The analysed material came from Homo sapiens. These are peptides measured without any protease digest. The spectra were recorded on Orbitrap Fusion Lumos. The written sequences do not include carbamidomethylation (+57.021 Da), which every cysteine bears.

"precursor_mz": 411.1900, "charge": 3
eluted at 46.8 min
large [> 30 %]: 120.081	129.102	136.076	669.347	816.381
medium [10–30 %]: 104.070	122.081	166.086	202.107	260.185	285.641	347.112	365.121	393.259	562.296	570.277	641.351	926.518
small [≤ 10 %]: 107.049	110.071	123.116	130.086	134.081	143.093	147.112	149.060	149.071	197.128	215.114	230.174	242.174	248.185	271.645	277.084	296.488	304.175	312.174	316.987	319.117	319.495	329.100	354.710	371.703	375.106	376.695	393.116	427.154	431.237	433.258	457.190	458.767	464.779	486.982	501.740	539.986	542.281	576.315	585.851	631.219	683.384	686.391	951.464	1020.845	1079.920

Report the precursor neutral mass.
Neutral mass = 3 × (m/z − 1.00728) = 1230.548 Da.

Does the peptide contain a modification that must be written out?
Yes. Modification entry: oxidation on M6.

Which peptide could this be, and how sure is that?
- FRHEVM[+15.9949]YSF: 99%

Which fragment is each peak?
H immonium at 110.07, F immonium at 120.08, Y immonium at 136.08, y1 at 166.09, b4^2+ at 285.64, b2 at 304.18, a4 at 542.28, b4 at 570.28, a5 at 641.35, b5 at 669.35, b6 at 816.38